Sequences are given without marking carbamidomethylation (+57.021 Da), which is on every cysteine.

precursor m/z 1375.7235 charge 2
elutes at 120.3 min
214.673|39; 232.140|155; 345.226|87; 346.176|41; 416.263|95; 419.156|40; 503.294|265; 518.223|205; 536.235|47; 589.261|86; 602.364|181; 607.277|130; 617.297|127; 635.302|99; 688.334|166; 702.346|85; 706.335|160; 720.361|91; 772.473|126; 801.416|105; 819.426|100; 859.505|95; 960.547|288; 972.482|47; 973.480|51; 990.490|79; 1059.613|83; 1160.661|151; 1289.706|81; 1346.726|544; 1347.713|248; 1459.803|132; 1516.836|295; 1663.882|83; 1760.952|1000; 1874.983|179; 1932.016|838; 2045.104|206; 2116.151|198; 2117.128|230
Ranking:
#1 VGDYTVAIGNPFGLGETVTSGIVSALGR	0.99
Molecular formula: C122H196N32O40; Theoretical neutral mass: 2749.4287 Da; Matched intensity: 86%; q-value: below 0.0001; From protein: Periplasmic serine endoprotease DegP (degP, P0C0V1); Residues: 186-213; Organism: Escherichia coli; Order taken from the database: V1-T5, G21-I22, G27-R28
Assignments:
214.673|39 = n/a; 232.140|155 = y2; 345.226|87 = y3; 346.176|41 = n/a; 416.263|95 = y4; 419.156|40 = n/a; 503.294|265 = y5; 518.223|205 = b5-H2O; 536.235|47 = b5; 589.261|86 = n/a; 602.364|181 = y6; 607.277|130 = n/a; 617.297|127 = b6-H2O; 635.302|99 = b6; 688.334|166 = b7-H2O; 702.346|85 = n/a; 706.335|160 = b7; 720.361|91 = n/a; 772.473|126 = y8; 801.416|105 = b8-H2O; 819.426|100 = b8; 859.505|95 = y9; 960.547|288 = y10; 972.482|47 = b10-H2O; 973.480|51 = b10-H2O M+1; 990.490|79 = b10; 1059.613|83 = y11; 1160.661|151 = y12; 1289.706|81 = y13; 1346.726|544 = y14; 1347.713|248 = n/a; 1459.803|132 = y15; 1516.836|295 = y16; 1663.882|83 = y17; 1760.952|1000 = y18; 1874.983|179 = y19; 1932.016|838 = y20; 2045.104|206 = y21; 2116.151|198 = y22; 2117.128|230 = n/a

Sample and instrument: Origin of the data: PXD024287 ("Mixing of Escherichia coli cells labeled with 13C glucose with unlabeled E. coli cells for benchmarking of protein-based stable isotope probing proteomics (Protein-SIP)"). This one is from Escherichia coli. Benchmark for protein-based stable isotope probing (Protein-SIP) algorithms. Escherichia coli was grown to near-complete labeling on M9 glucose in which 1% or 10% of the glucose was single-carbon (13C2) or fully labeled (13C1-6) 13C glucose, in triplicate cultures. Labeled cells were then mixed with unlabeled cells at fixed ratios (50% to 99% unlabeled) to test quantification of partial labeling. Sample conditions: strain: K-12; material: cell pellet; medium: M9 minimal medium with glucose. Digestion of the proteins employed trypsin. Instrument: Q Exactive Plus, HCD.